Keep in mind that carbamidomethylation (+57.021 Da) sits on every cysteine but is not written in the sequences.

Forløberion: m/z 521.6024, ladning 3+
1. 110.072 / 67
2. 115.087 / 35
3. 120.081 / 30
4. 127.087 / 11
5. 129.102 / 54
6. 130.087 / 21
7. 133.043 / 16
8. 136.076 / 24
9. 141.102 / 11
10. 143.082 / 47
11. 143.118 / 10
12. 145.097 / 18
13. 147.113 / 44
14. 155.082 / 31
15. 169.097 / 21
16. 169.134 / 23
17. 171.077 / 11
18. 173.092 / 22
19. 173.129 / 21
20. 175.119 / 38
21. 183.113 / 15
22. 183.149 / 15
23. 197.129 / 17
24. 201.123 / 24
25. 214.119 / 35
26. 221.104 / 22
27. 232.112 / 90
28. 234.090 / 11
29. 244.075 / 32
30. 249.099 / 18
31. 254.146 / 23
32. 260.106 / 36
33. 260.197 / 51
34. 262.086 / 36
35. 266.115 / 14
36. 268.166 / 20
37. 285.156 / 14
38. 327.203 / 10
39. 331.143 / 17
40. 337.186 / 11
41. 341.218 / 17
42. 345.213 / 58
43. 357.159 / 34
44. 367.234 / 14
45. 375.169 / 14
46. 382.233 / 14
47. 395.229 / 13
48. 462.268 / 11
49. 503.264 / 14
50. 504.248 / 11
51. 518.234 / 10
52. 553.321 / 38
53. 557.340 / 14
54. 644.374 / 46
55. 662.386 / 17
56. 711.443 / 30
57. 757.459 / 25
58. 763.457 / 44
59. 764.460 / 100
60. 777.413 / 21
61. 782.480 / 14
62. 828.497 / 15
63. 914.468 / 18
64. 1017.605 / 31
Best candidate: (-17.03)-QHSSLLHDSIVSTR, 0.90
Mods: cyclisation to pyroglutamate on the N-terminus | Elemental formula: C66H107N21O23 | Calculated monoisotopic mass: 1561.7849 Da | Measured neutral mass: 1561.785 Da | Order not fixed by the main ion series: Q1-H2, S3-L6, S9-I10, V11-T13
Marked peaks:
Imm-H 110.072
y6-18 644.374
y1 175.119
a2 221.104
y7 777.413
y8 914.468
b2 249.099
y6 662.386
y5-18 557.340
y4 462.268
b5-18 518.234

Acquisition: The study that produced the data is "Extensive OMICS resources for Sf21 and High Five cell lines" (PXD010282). Species in the dataset: Spodoptera frugiperda and Trichoplusia ni. Recorded for this sample: strain: Sf21; material: cells; extract: tryptic peptides, high pH reversed-phase prefractionated; method: MaxQuant Andromeda peak list, HCD FTMS. Digest: trypsin. The software merged each recognised isotope cluster into one peak at charge 1.